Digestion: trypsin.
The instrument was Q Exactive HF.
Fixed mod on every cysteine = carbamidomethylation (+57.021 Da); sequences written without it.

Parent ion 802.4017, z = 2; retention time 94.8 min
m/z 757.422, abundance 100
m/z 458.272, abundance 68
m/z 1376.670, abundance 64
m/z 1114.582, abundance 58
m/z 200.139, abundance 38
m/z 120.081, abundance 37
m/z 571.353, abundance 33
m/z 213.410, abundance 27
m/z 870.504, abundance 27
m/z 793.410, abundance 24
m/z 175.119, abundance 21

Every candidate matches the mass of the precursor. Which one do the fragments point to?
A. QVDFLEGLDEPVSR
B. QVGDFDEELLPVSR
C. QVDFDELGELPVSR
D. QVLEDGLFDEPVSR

Candidate C.

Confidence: 99%
Annotated peaks: {"immonium F": 120.081, "y1": 175.119, "a2": 200.139, "y4": 458.272, "y5": 571.353, "y7": 757.422, "y8": 870.504, "y10": 1114.582, "y12": 1376.670}